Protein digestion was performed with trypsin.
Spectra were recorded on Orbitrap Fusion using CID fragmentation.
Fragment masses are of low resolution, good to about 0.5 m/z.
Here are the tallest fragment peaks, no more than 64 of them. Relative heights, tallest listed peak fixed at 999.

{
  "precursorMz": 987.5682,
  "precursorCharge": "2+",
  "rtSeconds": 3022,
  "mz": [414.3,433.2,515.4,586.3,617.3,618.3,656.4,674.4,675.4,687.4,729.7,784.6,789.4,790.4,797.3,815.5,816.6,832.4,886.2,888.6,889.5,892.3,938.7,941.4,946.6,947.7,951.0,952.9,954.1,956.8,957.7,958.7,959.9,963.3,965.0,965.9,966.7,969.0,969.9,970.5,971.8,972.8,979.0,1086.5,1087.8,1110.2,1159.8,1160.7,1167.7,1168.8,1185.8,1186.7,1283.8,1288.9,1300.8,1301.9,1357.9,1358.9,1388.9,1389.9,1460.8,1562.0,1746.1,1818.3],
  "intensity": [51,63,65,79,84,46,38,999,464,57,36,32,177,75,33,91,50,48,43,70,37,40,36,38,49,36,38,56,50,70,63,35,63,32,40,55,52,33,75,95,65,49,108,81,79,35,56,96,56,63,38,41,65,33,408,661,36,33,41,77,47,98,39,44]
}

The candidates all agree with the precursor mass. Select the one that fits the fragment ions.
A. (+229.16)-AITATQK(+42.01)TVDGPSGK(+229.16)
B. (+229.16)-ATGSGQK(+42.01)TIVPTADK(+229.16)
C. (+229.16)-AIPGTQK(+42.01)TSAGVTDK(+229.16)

Select A ((+229.16)-AITATQK(+42.01)TVDGPSGK(+229.16)).

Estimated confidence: almost certain, 99%
Interpreted peaks:
m/z 414.3: b2
m/z 433.2: y2
m/z 515.4: b3
m/z 586.3: b4
m/z 617.3: y4
m/z 656.4: y5-H2O
m/z 674.4: y5
m/z 675.4: y5 M+1
m/z 687.4: b5
m/z 789.4: y6
m/z 790.4: y6 M+1
m/z 815.5: b6
m/z 816.6: b6 M+1
m/z 888.6: y7
m/z 889.5: y7 M+1
m/z 1086.5: b8
m/z 1159.8: y9
m/z 1167.7: b9-H2O
m/z 1185.8: b9
m/z 1283.8: b10-NH3
m/z 1300.8: b10